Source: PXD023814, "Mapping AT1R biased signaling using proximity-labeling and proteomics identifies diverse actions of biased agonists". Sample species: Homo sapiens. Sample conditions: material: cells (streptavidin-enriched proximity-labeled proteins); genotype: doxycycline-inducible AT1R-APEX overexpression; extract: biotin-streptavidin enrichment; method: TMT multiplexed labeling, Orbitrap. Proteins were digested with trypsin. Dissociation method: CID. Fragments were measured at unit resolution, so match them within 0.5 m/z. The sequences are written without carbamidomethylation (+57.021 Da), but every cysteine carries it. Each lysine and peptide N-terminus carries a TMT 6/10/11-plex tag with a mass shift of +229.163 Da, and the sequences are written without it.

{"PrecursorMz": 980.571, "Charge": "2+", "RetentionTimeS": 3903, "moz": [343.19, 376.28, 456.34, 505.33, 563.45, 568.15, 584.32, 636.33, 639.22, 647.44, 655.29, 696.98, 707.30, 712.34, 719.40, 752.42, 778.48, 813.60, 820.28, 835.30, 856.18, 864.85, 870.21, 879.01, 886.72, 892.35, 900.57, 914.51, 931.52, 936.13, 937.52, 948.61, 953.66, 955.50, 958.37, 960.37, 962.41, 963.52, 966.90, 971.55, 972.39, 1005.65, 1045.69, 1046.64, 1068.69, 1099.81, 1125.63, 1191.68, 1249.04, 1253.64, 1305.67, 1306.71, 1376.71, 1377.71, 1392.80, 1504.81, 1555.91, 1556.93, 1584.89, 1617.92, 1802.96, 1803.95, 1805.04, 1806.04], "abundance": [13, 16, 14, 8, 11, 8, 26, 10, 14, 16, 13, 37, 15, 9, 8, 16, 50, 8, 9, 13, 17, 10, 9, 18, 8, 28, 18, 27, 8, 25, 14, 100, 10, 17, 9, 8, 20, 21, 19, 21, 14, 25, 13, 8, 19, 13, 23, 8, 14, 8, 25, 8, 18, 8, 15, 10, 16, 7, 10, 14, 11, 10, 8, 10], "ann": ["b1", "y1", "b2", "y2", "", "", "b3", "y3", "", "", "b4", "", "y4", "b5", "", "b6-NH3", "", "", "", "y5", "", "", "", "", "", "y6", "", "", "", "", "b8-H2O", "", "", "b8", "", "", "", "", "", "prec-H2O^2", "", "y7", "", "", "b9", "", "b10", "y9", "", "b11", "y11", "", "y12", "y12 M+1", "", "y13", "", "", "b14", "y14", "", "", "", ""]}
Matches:
  LLQAGGSVLGQAMEK (99%)
Elemental formula: C80[13C]8H152N20[15N]2O25S; Theoretical neutral mass: 1959.1229 Da; Share of listed intensity explained: 39%; Source protein: Lanosterol 14-alpha demethylase (CYP51A1, Q16850); Protein positions: 12-26; Specificity: one end was not made by the enzyme